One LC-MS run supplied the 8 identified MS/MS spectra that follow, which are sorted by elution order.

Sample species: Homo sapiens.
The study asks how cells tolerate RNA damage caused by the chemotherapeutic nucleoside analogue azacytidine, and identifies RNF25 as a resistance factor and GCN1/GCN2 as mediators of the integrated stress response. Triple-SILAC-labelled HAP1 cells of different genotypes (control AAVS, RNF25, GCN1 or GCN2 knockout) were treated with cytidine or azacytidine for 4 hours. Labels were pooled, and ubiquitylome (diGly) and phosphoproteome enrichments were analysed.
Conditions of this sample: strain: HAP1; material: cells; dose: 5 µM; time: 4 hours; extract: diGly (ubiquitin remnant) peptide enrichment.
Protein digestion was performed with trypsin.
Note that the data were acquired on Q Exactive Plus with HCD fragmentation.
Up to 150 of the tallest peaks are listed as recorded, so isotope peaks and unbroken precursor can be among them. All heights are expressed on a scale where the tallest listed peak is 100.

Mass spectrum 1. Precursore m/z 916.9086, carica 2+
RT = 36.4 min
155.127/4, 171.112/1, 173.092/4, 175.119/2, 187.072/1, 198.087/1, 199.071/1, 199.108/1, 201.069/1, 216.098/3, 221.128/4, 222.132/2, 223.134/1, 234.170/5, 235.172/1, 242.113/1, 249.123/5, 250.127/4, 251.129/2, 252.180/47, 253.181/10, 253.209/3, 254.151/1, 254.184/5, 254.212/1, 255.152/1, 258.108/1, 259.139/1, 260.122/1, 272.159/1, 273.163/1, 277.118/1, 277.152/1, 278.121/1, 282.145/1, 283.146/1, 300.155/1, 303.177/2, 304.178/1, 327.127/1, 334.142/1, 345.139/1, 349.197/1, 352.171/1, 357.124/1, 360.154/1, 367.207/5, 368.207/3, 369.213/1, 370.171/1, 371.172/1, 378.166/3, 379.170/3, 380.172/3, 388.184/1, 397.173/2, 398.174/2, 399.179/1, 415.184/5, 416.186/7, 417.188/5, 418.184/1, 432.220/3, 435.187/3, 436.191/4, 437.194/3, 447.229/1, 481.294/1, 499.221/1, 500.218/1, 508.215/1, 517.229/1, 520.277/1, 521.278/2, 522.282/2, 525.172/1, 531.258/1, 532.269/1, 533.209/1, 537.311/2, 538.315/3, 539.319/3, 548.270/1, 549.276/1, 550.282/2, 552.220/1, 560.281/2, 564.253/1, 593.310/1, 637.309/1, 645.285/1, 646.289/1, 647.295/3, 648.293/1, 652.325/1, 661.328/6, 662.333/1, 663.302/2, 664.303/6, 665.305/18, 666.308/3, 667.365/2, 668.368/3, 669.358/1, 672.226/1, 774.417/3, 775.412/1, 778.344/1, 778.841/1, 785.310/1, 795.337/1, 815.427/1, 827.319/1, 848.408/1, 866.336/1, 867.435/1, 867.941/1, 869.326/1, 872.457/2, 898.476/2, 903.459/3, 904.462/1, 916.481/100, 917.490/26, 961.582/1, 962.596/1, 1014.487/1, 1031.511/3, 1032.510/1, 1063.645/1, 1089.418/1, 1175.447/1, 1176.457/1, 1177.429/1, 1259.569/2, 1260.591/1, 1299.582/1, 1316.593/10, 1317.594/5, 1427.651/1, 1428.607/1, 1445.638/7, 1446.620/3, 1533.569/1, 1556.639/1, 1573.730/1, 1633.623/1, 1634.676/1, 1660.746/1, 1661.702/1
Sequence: TASQEGC[+125.0477]QELTQEQR
Match probability: 90%
Explained peaks: y10 at 1316.593, y11 at 1445.638, y5 at 661.328, y10 isotope at 1317.594, b2 at 173.092, y7 at 903.459, y6 at 774.417, y8 at 1031.511, y3 at 432.220, y4 at 560.281, y2 at 303.177, y9 at 1259.569, y1 at 175.119, b5 at 517.229, y7 isotope at 904.462, y5 isotope at 662.333, y11-NH3 at 1428.607, y12-H2O++ isotope at 778.841, y12-H2O++ at 778.344, internal SQE at 345.139, y8 isotope at 1032.510, y13 at 1660.746, b3-H2O at 242.113, b4-H2O at 370.171, y10-NH3 at 1299.582, b3 at 260.122, y8-NH3 at 1014.487, y2 isotope at 304.178, b4 at 388.184, b5-H2O at 499.221

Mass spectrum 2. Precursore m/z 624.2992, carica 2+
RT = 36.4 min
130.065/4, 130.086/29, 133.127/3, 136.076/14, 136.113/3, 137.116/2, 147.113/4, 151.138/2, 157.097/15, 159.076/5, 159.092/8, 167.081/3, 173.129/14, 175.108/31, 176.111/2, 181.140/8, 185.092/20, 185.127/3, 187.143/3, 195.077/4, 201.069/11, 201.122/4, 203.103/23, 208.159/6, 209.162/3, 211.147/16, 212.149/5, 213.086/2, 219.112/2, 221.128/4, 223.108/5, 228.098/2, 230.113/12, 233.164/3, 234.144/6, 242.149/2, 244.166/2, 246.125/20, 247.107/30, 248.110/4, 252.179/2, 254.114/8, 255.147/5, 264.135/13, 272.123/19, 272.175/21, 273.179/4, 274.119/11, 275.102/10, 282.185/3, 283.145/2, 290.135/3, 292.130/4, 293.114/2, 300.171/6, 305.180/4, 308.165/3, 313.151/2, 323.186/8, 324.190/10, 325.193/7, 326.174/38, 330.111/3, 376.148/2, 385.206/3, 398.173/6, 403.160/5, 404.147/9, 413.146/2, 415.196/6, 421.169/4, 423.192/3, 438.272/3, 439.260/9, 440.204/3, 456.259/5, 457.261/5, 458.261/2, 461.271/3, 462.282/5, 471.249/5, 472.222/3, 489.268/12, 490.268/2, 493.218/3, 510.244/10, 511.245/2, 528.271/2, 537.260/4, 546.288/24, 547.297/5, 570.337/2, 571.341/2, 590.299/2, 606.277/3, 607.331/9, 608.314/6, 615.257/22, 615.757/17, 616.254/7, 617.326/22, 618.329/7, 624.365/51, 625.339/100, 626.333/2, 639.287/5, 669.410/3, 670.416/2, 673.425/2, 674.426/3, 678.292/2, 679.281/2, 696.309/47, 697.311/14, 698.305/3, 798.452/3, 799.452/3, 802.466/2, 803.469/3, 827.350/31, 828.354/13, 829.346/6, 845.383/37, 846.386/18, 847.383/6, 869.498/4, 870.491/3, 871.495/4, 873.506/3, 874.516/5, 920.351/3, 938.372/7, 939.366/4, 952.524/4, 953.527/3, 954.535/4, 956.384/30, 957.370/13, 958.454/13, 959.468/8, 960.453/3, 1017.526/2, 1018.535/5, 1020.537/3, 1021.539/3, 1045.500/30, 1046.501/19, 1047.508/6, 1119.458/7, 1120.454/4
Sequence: TTSLC[+125.0477]AGPSASK
Match probability: 90%
Explained peaks: y8 at 845.383, a2 at 175.108, y10 at 1045.500, y1-NH3 at 130.086, y6 at 546.288, b2 at 203.103, y7 at 617.326, b2-H2O at 185.092, y10 isotope at 1046.501, b3-H2O at 272.123, y8 isotope at 846.386, y5 at 489.268, y7 isotope at 618.329, y10 2nd isotope at 1047.508, y8 2nd isotope at 847.383, y2 at 234.144, y1 at 147.113, y3 at 305.180, b3 at 290.135, y8++ at 423.192, b4-H2O at 385.206, internal AGPS at 313.151, a2 isotope at 176.111, y5 isotope at 490.268

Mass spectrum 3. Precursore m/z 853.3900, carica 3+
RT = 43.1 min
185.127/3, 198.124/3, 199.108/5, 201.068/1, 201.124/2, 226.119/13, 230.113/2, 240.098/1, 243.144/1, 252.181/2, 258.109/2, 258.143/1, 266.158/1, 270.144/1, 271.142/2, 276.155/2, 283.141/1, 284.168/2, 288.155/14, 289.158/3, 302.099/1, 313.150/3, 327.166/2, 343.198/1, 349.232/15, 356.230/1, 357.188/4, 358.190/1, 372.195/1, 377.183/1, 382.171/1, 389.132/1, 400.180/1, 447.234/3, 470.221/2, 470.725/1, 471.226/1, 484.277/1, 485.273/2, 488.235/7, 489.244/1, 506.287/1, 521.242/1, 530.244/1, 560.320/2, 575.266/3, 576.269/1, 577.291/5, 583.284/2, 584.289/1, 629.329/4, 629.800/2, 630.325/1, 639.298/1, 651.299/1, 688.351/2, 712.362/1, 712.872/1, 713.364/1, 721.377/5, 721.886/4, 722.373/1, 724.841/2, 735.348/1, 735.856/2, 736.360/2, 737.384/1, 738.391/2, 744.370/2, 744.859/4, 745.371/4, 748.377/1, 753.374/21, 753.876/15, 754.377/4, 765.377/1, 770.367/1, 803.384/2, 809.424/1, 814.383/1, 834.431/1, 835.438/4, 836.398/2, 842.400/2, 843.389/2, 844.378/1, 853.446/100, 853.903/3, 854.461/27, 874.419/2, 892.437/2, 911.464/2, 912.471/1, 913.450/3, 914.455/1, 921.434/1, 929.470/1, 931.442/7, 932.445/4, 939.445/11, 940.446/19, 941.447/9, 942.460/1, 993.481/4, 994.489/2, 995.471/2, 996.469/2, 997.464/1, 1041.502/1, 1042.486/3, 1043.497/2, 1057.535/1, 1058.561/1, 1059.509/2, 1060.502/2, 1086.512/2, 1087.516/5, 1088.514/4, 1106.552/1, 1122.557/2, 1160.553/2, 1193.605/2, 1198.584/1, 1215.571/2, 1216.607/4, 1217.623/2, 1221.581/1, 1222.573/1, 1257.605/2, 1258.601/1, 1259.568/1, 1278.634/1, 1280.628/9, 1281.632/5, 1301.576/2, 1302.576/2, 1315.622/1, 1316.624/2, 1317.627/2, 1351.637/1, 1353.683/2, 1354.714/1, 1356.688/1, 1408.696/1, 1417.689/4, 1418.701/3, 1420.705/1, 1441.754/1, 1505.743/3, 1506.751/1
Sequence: LK[+114.0429]ETC[+125.0477]VSGEDPTQGADLSPDEK
Match probability: 90%
Explained peaks: y9 at 931.442, y4 at 488.235, y9 isotope at 932.445, y5 at 575.266, b6 at 913.450, y10-NH3 at 1042.486, y10 at 1059.509, y12 at 1257.605, y8 at 874.419, y7 at 803.384, y2 at 276.155, y6 at 688.351, b10 at 1301.576, b10 isotope at 1302.576, y11 at 1160.553, y10-NH3 isotope at 1043.497, b3 at 485.273, y4-H2O at 470.221, y12 isotope at 1258.601, y2-H2O at 258.143, b6 isotope at 914.455, b10++ at 651.299, y5 isotope at 576.269, y10-H2O++ at 521.242, y10-H2O at 1041.502, b2 at 356.230, b5 at 814.383, b3++ at 243.144

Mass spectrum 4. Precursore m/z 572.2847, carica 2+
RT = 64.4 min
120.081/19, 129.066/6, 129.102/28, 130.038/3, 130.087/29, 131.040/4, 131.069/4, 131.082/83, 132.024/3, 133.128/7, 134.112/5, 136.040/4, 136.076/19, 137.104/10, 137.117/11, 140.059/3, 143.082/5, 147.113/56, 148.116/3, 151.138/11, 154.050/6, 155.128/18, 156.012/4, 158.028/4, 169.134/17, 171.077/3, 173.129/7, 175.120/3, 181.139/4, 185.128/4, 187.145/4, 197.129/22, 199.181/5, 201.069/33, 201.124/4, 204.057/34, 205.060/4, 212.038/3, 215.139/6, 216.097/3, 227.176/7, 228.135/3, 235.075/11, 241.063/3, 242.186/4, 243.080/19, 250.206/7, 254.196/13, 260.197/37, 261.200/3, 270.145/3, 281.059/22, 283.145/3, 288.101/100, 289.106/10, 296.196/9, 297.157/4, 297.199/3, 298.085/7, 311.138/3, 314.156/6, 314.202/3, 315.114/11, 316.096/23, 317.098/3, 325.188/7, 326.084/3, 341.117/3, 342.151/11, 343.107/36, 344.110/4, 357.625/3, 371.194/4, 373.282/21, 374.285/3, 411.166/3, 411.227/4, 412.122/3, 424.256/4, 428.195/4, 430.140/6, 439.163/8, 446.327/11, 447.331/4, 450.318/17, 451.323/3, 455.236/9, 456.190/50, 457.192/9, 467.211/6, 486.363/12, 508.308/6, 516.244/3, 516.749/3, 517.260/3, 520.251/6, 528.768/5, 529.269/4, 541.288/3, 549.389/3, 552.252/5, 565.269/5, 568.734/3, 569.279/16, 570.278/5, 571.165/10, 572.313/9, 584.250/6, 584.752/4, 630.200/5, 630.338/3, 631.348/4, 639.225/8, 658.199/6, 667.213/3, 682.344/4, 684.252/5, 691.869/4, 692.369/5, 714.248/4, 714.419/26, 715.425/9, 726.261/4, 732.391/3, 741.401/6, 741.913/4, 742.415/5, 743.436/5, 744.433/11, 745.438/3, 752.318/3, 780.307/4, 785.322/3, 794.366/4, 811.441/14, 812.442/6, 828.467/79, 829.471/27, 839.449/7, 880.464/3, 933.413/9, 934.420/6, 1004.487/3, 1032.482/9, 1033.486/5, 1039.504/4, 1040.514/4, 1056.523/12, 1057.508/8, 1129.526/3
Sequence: SC[+125.0477]NC[+125.0477]LLLK
Match probability: 90%
Explained peaks: a2 at 288.101, y6 at 828.467, y1 at 147.113, internal NC[+125.0477]L at 456.190, y2 at 260.197, y1-NH3 at 130.087, y1-H2O at 129.102, y6 isotope at 829.471, y5 at 714.419, b2 at 316.096, y3 at 373.282, internal NC[+125.0477]LL at 569.279, y6-NH3 at 811.441, y7 at 1056.523, y4 at 486.363, internal C[+125.0477]NC[+125.0477] at 571.165, a2 isotope at 289.106, internal C[+125.0477]LL at 455.236, internal NC[+125.0477]L isotope at 457.192, y5 isotope at 715.425, b2-H2O at 298.085, y7-NH3++ at 520.251, b4 at 658.199, y6-NH3 isotope at 812.442, b3 at 430.140, internal NC[+125.0477]LL isotope at 570.278, a4 at 630.200, internal C[+125.0477]NC[+125.0477]L at 684.252, y7++ at 528.768, y7-NH3 at 1039.504, y7-NH3 isotope at 1040.514, y2-H2O at 242.186, y7++ isotope at 529.269, y2 isotope at 261.200, y3 isotope at 374.285, y1 isotope at 148.116, b2 isotope at 317.098

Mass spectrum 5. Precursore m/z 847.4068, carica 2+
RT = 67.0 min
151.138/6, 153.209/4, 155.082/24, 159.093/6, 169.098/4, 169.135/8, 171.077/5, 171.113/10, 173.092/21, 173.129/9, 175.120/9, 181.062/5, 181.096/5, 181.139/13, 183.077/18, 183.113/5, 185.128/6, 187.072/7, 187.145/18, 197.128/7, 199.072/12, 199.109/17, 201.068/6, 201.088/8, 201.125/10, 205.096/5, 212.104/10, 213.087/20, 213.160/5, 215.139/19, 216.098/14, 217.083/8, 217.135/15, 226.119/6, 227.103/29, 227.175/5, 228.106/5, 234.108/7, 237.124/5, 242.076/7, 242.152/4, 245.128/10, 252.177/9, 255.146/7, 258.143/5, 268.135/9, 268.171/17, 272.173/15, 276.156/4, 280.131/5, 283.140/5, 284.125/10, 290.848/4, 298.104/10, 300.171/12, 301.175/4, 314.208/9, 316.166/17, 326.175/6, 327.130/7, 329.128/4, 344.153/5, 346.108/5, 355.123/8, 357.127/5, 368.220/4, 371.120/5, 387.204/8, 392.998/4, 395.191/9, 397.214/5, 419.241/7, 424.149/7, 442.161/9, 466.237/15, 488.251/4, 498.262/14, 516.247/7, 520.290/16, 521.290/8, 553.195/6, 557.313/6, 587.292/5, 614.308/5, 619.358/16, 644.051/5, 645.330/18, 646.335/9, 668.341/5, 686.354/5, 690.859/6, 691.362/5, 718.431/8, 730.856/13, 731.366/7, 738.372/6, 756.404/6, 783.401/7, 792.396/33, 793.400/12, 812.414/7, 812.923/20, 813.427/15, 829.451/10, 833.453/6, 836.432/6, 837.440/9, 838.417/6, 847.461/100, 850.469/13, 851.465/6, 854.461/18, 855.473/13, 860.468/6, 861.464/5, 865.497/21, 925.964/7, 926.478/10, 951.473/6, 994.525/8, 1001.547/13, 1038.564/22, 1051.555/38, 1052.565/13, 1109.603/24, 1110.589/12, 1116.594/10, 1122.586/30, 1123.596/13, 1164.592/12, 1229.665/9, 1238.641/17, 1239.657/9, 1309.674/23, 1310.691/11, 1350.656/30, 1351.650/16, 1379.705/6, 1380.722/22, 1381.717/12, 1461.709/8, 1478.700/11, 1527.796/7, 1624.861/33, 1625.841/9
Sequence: TNQC[+125.0477]AGEFVVTFPR
Match probability: 90%
Explained peaks: y9 at 1051.555, y10 at 1122.586, y11 at 1350.656, y7 at 865.497, a3 at 316.166, y11 isotope at 1351.650, y4 at 520.290, y5 at 619.358, y2 at 272.173, b2 at 216.098, y10 isotope at 1123.596, y12-H2O++ at 730.856, y9 isotope at 1052.565, b2-NH3 at 199.072, y12 at 1478.700, y1 at 175.120, y12-NH3 at 1461.709, y4 isotope at 521.290, y8 at 994.525, y6 at 718.431, y2-NH3 at 255.146, y3 at 419.241, b3-NH3 at 327.130, precursor-H2O++ at 838.417, b3 at 344.153, internal C[+125.0477]AG at 357.127

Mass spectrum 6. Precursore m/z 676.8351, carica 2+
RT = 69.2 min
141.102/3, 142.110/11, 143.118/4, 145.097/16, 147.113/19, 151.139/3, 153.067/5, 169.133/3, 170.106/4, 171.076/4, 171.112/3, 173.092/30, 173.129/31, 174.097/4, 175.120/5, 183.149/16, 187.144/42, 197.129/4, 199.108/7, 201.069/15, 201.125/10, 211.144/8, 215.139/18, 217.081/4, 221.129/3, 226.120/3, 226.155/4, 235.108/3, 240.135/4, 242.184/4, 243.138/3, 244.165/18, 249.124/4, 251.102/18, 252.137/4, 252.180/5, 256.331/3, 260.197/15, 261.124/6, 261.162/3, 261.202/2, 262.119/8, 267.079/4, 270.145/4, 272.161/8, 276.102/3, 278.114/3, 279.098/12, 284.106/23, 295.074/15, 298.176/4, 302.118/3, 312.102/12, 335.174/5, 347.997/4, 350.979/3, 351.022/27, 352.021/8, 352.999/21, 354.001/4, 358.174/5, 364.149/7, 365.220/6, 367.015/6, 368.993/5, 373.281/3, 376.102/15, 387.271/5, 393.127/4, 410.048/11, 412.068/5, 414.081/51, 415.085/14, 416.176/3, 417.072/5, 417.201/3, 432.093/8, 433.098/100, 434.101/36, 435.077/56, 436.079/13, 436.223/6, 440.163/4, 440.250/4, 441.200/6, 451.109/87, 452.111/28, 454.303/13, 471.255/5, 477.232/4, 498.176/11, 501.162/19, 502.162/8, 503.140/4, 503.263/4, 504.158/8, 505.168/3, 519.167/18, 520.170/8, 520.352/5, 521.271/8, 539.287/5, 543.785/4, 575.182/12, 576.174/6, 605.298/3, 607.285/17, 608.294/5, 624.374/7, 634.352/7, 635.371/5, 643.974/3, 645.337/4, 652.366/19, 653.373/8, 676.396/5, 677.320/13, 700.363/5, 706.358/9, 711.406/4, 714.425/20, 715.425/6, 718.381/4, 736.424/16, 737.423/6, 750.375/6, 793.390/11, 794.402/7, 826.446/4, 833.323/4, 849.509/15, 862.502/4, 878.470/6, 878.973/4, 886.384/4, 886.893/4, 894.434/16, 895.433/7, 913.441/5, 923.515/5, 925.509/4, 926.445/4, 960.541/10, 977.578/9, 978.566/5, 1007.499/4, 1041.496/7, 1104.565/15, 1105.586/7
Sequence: C[+125.0477]M[+15.9949]QLTDFILK
Match probability: 90%
Explained peaks: y1 at 147.113, y6 at 736.424, y7 at 849.509, y2 at 260.197, b2 at 376.102, a1 at 201.069, b2-CH4SO at 312.102, y8-NH3 at 960.541, b3 at 504.158, y6 isotope at 737.423, y4 at 520.352, y5 at 635.371, y2-H2O at 242.184, b3-CH4SO at 440.163, b6 at 833.323, y3 at 373.281, y2 isotope at 261.202
Further peaks fit a co-eluting peptide: TAVPPGLSSLPLTSVGNTGMK [z=3] - b2 at 173.092, b3 at 272.161, y3 at 335.174, y4 at 436.223, y6 at 607.285, y7 at 706.358, y8 at 793.390, y9 at 894.434, b10 at 923.515, y11 at 1104.565

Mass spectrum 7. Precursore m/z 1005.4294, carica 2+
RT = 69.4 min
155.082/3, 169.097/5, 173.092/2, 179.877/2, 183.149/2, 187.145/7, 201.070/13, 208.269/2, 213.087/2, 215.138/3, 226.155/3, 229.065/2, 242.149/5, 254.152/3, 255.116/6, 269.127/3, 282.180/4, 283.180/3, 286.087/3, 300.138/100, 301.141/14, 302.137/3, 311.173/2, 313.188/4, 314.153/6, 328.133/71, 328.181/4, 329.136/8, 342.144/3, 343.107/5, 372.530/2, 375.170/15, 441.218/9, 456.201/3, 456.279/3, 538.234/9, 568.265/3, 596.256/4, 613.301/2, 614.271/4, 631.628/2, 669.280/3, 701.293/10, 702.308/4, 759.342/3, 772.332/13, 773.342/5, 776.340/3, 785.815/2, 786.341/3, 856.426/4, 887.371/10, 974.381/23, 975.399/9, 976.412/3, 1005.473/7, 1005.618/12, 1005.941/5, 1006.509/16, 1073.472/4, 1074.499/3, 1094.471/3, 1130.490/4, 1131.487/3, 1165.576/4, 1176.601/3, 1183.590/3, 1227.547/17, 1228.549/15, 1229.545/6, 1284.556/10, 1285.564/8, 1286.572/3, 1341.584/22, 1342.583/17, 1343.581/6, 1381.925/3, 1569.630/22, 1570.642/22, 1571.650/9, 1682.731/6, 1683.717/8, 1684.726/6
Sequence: C[+125.0477]VIC[+125.0477]GGPGVSDAYYC[+125.0477]K
Match probability: 90%
Explained peaks: a2 at 300.138, b2 at 328.133, y7 at 974.381, y13 isotope at 1570.642, y12 at 1341.584, y13 at 1569.630, y12 isotope at 1342.583, y10 at 1227.547, y10 isotope at 1228.549, y2 at 375.170, a2 isotope at 301.141, y5 at 772.332, a1 at 201.070, y4 at 701.293, y11 at 1284.556, y6 at 887.371, y13 2nd isotope at 1571.650, b3 at 441.218, y3 at 538.234, y11 isotope at 1285.564, b2 isotope at 329.136, y14 at 1682.731, y10 2nd isotope at 1229.545, y12 2nd isotope at 1343.581, y5 isotope at 773.342, internal C[+125.0477]GG at 343.107, y9 at 1130.490, y8 at 1073.472, y10++ at 614.271, y11 2nd isotope at 1286.572, internal GGPG at 269.127, y9 isotope at 1131.487, internal PGV at 254.152, internal C[+125.0477]G at 286.087, b4 at 669.280, internal VSD at 302.137, internal GP at 155.082, internal GPGV at 311.173

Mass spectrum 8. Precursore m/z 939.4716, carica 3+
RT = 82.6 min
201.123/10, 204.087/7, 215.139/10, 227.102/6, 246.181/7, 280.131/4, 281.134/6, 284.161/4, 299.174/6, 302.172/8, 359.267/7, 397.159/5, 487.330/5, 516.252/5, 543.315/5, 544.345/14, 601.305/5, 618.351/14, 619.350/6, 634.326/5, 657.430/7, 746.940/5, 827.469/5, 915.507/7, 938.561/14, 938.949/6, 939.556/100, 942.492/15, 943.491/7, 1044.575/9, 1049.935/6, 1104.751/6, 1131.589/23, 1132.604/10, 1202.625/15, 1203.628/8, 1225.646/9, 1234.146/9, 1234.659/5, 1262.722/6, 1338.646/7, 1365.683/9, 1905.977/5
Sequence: TVTLQGNLDPC[+125.0477]ALYASEEEIGQLVK
Match probability: 90%
Explained peaks: y10 at 1131.589, b9 at 942.492, y11 at 1202.625, y5 at 544.345, internal TL at 215.139, b2 at 201.123, y9 at 1044.575, y12 at 1365.683, b3 at 302.172, y11 isotope at 1203.628, b9 isotope at 943.491, y3 at 359.267, y8 at 915.507, y6 at 657.430, b12 at 1338.646, y2 at 246.181, internal LQG at 299.174, b8 at 827.469, b5 at 543.315, y4 at 487.330, b3-H2O at 284.161